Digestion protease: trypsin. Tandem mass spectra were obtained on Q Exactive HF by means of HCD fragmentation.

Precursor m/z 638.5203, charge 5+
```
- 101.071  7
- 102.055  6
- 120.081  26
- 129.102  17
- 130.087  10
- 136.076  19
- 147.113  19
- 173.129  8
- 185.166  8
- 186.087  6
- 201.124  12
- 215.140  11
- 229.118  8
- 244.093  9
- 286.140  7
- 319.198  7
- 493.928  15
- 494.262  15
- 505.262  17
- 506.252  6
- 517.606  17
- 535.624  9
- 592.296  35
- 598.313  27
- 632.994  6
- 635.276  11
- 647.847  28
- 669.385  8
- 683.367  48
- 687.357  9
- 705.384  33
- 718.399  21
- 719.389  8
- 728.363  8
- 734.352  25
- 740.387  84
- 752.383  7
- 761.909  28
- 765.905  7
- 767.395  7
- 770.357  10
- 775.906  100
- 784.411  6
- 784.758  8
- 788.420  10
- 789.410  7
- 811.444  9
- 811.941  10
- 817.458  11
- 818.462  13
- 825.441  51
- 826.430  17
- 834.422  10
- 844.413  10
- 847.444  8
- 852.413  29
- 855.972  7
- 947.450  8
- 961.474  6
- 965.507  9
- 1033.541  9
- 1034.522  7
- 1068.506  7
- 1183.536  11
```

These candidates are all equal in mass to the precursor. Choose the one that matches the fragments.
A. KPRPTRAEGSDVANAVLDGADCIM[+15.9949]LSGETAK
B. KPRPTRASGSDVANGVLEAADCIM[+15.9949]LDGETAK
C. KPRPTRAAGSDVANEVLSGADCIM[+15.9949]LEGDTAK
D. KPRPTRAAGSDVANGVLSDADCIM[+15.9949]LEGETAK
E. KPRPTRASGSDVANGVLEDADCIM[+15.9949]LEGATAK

The peptide is KPRPTRAEGSDVANAVLDGADCIM[+15.9949]LSGETAK (A). The number of matched b and y ions is 18 for A, 4 for B, 6 for C, 4 for D and 3 for E.

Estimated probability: 99%
Peak assignments:
| m/z | ion |
|---|---|
| 102.055 | Imm-E |
| 129.102 | y1-H2O |
| 130.087 | y1-NH3 |
| 147.113 | y1 |
| 186.087 | internal AN |
| 201.124 | y2-NH3 |
| 229.118 | internal LD |
| 244.093 | internal DGA |
| 286.140 | internal DVA |
| 319.198 | y3 |
| 493.928 | b14³⁺ |
| 494.262 | b14³⁺ M+1 |
| 505.262 | y5 |
| 517.606 | b15³⁺ |
| 592.296 | y6 |
| 598.313 | b11²⁺ |
| 647.847 | b12²⁺ |
| 683.367 | b13²⁺ |
| 705.384 | y7 |
| 740.387 | b14²⁺ |
| 767.395 | b15-NH3²⁺ |
| 770.357 | y15²⁺ |
| 775.906 | b15²⁺ |
| 788.420 | y8-CH4SO |
| 825.441 | b16²⁺ |
| 852.413 | y8 |
| 965.507 | y9 |
| 1068.506 | y10 |
| 1183.536 | y11 |